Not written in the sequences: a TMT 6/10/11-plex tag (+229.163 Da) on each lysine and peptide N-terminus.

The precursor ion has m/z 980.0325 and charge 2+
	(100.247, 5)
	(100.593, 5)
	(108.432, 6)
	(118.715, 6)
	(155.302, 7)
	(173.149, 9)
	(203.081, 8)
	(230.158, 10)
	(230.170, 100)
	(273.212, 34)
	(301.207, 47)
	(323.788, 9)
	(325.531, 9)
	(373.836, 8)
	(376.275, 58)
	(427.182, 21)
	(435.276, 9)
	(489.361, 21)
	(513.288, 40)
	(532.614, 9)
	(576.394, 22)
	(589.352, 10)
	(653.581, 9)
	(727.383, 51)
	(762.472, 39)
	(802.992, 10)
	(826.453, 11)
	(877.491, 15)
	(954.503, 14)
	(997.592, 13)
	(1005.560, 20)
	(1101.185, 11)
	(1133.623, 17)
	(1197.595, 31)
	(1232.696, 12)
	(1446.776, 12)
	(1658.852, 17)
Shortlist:
- APDVDVQGADWSLK, 99%
Modified residues: only the fixed ones
Molecular formula: C82[13C]8H141N19[15N]2O27
Monoisotopic mass: 1958.0515 Da
Mass error: -0.5 ppm
Intensity explained: 79%
Backbone bonds with an ion: 10 of 13
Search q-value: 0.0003
Observed mass: 1958.050 Da
Residues the ladder does not order: P2-D3, V4-D5, G8-A9
Marked peaks:
	(100.247, 5) [n/a]
	(100.593, 5) [n/a]
	(108.432, 6) [n/a]
	(118.715, 6) [n/a]
	(155.302, 7) [n/a]
	(173.149, 9) [n/a]
	(203.081, 8) [n/a]
	(230.158, 10) [n/a]
	(230.170, 100) [whole tag]
	(273.212, 34) [a1]
	(301.207, 47) [b1]
	(323.788, 9) [n/a]
	(325.531, 9) [n/a]
	(373.836, 8) [n/a]
	(376.275, 58) [y1]
	(427.182, 21) [internal-PDVD]
	(435.276, 9) [n/a]
	(489.361, 21) [y2]
	(513.288, 40) [b3]
	(532.614, 9) [n/a]
	(576.394, 22) [y3]
	(589.352, 10) [n/a]
	(653.581, 9) [n/a]
	(727.383, 51) [b5]
	(762.472, 39) [y4]
	(802.992, 10) [n/a]
	(826.453, 11) [b6]
	(877.491, 15) [y5]
	(954.503, 14) [b7]
	(997.592, 13) [n/a]
	(1005.560, 20) [y7]
	(1101.185, 11) [n/a]
	(1133.623, 17) [y8]
	(1197.595, 31) [b10]
	(1232.696, 12) [y9]
	(1446.776, 12) [y11]
	(1658.852, 17) [y13]

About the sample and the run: organism=Canis lupus familiaris. Sample conditions: strain: MDCK-II. The proteins were cleaved with trypsin. Analysis was carried out on Orbitrap Fusion Lumos.